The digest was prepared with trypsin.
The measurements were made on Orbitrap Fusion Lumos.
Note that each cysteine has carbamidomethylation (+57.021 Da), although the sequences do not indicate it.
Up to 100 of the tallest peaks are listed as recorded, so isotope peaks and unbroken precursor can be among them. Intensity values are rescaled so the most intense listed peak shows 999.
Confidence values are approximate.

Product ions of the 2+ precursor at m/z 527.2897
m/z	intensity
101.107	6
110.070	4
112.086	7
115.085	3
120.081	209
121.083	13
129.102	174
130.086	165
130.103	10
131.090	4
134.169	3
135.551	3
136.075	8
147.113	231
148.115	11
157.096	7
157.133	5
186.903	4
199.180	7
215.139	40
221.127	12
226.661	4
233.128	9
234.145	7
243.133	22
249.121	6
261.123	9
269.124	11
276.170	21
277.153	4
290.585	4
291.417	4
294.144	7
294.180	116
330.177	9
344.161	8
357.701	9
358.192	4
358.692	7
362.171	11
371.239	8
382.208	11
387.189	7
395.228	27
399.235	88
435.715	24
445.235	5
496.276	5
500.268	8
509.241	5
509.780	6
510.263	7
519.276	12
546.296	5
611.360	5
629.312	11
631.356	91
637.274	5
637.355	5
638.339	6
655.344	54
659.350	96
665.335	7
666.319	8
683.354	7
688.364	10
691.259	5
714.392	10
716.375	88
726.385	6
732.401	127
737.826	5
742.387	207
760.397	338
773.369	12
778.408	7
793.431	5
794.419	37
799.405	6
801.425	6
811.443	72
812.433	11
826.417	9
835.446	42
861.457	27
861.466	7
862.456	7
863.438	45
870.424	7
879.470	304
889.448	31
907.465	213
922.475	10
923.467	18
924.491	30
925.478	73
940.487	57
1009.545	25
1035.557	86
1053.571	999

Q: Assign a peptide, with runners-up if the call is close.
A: {"LERPYTFK": "near certain"}

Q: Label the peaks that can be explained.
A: 147.113 -> y1, 294.180 -> y2, 395.228 -> y3, 655.344 -> y5, 811.443 -> y6, 940.487 -> y7, 243.133 -> b2, 399.235 -> b3, 659.350 -> b5, 330.177 -> b5++, 760.397 -> b6, 907.465 -> b7, 129.102 -> y1-H2O, 130.086 -> y1-NH3, 276.170 -> y2-H2O, 277.153 -> y2-NH3, 793.431 -> y6-H2O, 794.419 -> y6-NH3, 922.475 -> y7-H2O, 923.467 -> y7-NH3, 382.208 -> b3-NH3, 742.387 -> b6-H2O, 889.448 -> b7-H2O, 445.235 -> b7-H2O++, 215.139 -> a2, 371.239 -> a3, 631.356 -> a5, 732.401 -> a6, 879.470 -> a7, 1053.571 -> p, 221.127 -> int TF-CO, 233.128 -> int PY-CO, 249.121 -> int TF, 261.123 -> int PY, 344.161 -> int PYT-H2O, 362.171 -> int PYT, 509.241 -> int PYTF, 101.107 -> immonium K, 112.086 -> immonium R-NH3, 120.081 -> immonium F, 136.075 -> immonium Y, 121.083 -> immonium F 13C, 131.090 -> y1-NH3 13C, 148.115 -> y1 13C

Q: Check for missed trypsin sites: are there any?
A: It has none.

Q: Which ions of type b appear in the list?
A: b2, b3, b5, b6 and b7.

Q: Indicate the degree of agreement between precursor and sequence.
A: The computed m/z is 527.2900; the error is therefore -0.6 ppm.

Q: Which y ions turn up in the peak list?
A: y1, y2, y3, y5, y6 and y7.